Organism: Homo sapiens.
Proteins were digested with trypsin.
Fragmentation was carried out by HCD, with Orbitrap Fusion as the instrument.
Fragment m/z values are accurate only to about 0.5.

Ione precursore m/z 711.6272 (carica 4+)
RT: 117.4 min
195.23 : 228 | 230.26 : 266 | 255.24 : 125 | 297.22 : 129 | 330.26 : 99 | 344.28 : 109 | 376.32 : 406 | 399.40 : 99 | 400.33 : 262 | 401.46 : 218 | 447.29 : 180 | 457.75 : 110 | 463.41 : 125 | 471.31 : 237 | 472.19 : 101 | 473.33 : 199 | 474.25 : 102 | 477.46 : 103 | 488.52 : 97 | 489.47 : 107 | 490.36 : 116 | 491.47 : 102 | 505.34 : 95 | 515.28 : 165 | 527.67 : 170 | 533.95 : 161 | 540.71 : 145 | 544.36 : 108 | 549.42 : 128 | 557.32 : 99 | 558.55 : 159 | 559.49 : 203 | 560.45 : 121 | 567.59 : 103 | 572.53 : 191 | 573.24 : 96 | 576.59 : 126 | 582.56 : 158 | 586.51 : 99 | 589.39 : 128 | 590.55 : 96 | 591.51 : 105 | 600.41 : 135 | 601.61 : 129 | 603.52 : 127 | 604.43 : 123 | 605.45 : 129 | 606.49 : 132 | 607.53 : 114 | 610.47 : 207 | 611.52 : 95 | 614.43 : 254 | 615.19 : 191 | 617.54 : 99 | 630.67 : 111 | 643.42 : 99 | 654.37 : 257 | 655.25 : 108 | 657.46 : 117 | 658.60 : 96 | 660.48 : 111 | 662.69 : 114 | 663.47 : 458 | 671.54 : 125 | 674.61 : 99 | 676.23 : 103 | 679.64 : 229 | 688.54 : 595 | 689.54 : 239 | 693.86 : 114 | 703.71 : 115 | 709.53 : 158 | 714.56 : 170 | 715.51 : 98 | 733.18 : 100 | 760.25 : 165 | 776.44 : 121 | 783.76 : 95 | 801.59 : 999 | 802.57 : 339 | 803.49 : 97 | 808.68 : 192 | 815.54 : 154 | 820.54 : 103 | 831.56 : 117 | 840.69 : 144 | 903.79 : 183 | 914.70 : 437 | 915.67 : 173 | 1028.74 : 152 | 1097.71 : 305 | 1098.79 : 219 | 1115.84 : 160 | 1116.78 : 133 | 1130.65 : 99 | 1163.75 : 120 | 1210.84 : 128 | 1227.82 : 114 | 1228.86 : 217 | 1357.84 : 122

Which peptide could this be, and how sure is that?
[TMT6plex]-SLEEILNSIPPPPPPAM[Oxidation]TNEAGAPR - 99%

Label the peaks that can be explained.
400.33 = y4 | 471.31 = y5 | 600.41 = y6 | 714.56 = y7 | 815.54 = y8 | 1130.65 = y11 | 1227.82 = y12 | 614.43 = y12++ | 760.25 = y15++ | 808.68 = y16++ | 559.49 = b3 | 688.54 = b4 | 801.59 = b5 | 914.70 = b6 | 1028.74 = b7 | 1115.84 = b8 | 1228.86 = b9 | 255.24 = y2-NH3 | 1097.71 = b8-H2O | 1210.84 = b9-H2O | 660.48 = a4 | 472.19 = y5 isotope | 689.54 = b4 isotope | 715.51 = y7 isotope | 802.57 = b5 isotope | 915.67 = b6 isotope | 1098.79 = b8-H2O isotope | 1116.78 = b8 isotope

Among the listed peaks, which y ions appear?
y4, y5, y6, y7, y8, y11, y12, y15 and y16.

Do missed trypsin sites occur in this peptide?
No, none.

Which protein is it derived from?
Structural maintenance of chromosomes protein 4 (SMC4, Q9NTJ3), residues 57 to 81.